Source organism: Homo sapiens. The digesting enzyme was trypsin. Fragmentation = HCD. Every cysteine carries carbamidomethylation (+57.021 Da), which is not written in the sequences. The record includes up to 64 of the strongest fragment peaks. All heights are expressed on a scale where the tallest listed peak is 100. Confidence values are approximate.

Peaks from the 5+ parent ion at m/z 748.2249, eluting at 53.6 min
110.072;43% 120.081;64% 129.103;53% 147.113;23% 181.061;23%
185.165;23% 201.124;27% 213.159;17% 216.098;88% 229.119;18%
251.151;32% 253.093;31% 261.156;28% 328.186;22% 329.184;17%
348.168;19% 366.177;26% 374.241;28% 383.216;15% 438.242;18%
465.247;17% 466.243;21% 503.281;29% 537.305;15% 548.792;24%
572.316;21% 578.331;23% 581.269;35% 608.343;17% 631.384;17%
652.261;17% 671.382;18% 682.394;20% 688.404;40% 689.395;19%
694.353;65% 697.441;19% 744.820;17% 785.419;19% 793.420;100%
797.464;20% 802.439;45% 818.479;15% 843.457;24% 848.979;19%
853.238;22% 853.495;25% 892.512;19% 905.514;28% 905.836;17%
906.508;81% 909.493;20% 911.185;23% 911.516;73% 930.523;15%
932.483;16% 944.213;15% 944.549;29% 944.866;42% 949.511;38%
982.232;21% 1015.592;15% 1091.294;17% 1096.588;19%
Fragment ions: b7 = 793.420 | b2 = 216.098 | b8 = 906.508 | y24^3 isotope = 911.516 | b6 = 694.353 | imm(F) = 120.081 | y1-H2O = 129.103 | y7 = 802.439 | imm(H) = 110.072 | y6 = 688.404 | y8 = 949.511 | b5 = 581.269 | int IH = 251.151 | int HD = 253.093 | y25^3 isotope = 944.549 | y4 = 503.281 | y2 = 261.156 | y3 = 374.241 | int DI-CO = 201.124 | int IHD = 366.177 | y9^2 = 548.792 | y1 = 147.113 | int IV-CO = 185.165 | y24^3 = 911.185 | int DIV = 328.186 | b4 = 466.243 | y30^5 = 682.394 | y7-NH3 = 785.419 | y9 = 1096.588 | b17-H2O^2 = 892.512 | y6-NH3 = 671.382 | int DI = 229.119 | y5 = 631.384 | int IV = 213.159 | b3 = 329.184 | int HDIV = 465.247 | y8-NH3 = 932.483 | y25^3 = 944.213
Best match: SQIHDIVLVGGSTRIPKIQKLLQDFFNGKELNK as its M+1 isotope
Reliability: strong, 90%
Close rivals: n/a
Formula: C169H279N47O48; Calculated monoisotopic mass: 3735.0836 Da; Share of listed intensity explained: 71%; Cleavages seen: 17 of 32; Measured neutral mass: 3736.088 Da (M+1 peak)